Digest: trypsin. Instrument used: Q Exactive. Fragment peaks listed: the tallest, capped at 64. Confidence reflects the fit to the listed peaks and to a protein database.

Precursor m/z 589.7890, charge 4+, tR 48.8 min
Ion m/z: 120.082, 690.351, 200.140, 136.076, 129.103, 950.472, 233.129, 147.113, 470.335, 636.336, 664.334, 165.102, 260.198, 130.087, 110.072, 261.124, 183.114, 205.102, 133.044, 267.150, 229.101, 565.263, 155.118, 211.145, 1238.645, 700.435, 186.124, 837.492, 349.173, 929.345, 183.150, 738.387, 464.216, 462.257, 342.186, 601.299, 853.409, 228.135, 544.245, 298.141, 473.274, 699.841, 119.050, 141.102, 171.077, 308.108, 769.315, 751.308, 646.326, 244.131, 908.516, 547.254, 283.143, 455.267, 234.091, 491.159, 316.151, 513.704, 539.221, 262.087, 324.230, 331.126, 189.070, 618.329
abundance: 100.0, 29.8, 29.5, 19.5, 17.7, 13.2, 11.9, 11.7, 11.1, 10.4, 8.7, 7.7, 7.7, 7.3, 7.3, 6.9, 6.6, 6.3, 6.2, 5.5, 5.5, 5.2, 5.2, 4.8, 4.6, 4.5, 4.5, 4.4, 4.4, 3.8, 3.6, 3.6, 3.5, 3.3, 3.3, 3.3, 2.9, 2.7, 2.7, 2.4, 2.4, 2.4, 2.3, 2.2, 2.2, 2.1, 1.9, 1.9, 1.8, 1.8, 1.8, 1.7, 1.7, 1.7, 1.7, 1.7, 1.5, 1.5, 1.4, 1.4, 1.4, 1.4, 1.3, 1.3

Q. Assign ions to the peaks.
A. imm. H = 110.072; imm. F = 120.082; y1-H2O = 129.103; y1-NH3 = 130.087; imm. C(cam) = 133.044; imm. Y = 136.076; y1 = 147.113; PL-CO internal = 183.150; GK internal = 186.124; PL internal = 211.145; C(+57.02)T-CO internal = 234.091; KD internal = 244.131; y2 = 260.198; C(+57.02)T internal = 262.087; DTV-H2O internal = 298.141; FC(+57.02) internal = 308.108; DTV internal = 316.151; PLL internal = 324.230; TND internal = 331.126; b4 = 464.216; y4 = 470.335; C(+57.02)TND internal = 491.159; b5-H2O = 547.254; b5 = 565.263; a6 = 636.336; b6-H2O = 646.326; b6 = 664.334; y12²⁺ = 699.841; y6 = 700.435; y7 = 837.492; y8 = 908.516; y11 = 1238.645

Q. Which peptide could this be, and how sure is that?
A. YGKDTVFFC(+57.02)TNDAHTEPLLK
P(correct): 99%
Lower-ranked matches: none in contention
Likely also present: NLPYPMISDK (2+, m/z 589.30): b2 = 228.135; y3 = 349.173; y4 = 462.257; y6 = 690.351; y8 = 950.472